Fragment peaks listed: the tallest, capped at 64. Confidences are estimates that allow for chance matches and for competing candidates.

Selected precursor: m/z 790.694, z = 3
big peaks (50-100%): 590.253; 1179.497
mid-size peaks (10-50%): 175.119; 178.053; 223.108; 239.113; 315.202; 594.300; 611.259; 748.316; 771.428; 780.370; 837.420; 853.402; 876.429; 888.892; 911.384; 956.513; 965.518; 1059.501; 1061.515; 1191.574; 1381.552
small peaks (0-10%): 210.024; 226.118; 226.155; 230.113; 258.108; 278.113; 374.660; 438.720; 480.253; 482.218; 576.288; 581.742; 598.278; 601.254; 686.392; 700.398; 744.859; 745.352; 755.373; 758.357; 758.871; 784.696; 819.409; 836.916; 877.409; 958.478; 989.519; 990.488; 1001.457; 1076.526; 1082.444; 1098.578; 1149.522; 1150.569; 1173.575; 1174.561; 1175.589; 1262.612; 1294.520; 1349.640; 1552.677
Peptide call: HTLQNPQGLSDPGNYHEFC[Carbamidomethyl]R
P(correct): 0.99
Modified residues: carbamidomethylation on C19 | Molecular formula: C101H148N32O33S | Calculated monoisotopic mass: 2369.0607 Da | Matched intensity: 58% | Bond coverage: 14 of 19 | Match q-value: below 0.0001 | Protein match: Importin N-terminal domain-containing protein (100122978, A0A7M7M790) | Protein positions: 317-336
Ion assignments:
590.253,y(9)(2+)
1179.497,y(9)
1191.574,b(11)
594.300,b(5)
748.316,y(5)
239.113,b(2)
1381.552,y(11)
611.259,y(4)
888.892,y(15)(2+)
175.119,y(1)
911.384,y(6)
876.429,b(8)
482.218,y(3)
598.278,int(PQGLSD)
1174.561,b(11)-NH3
480.253,b(4)
226.118,int(PQ)
278.113,int(NY)
819.409,b(7)
1082.444,y(8)
784.696,p-H2O(3+)
438.720,b(8)(2+)
989.519,b(9)
581.742,y(9)-NH3(2+)
576.288,b(5)-H2O
1173.575,b(11)-H2O
1294.520,y(10)
374.660,y(5)(2+)

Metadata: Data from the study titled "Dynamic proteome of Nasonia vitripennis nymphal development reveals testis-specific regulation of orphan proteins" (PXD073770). The biological source of the sample is Nasonia vitripennis. Proteins were subjected to digestion with trypsin. Spectra from Q Exactive HF.